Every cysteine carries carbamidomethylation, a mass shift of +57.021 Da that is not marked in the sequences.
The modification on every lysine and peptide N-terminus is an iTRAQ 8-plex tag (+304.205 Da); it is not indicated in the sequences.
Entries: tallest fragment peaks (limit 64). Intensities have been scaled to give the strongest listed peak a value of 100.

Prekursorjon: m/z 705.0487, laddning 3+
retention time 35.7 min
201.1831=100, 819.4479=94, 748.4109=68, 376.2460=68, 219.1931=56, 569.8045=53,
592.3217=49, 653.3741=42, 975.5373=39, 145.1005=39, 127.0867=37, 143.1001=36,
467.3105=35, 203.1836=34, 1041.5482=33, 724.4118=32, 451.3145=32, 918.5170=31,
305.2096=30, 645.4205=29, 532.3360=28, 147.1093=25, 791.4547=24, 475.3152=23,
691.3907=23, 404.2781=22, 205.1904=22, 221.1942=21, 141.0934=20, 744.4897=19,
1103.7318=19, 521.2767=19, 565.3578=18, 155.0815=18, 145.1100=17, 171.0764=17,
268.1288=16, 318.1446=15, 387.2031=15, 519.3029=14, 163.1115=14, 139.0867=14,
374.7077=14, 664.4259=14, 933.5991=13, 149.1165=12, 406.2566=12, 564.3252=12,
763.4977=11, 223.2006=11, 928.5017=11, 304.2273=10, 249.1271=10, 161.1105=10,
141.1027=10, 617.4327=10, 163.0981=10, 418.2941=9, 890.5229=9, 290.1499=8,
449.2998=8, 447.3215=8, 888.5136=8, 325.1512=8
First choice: not identified
Measured neutral mass: 2112.124 Da

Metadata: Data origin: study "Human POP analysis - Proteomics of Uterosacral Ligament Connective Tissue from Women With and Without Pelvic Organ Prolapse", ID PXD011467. The sample derives from Homo sapiens. Recorded for this sample: material: uterosacral ligament connective tissue. The digestion used trypsin. Instrument: Q Exactive.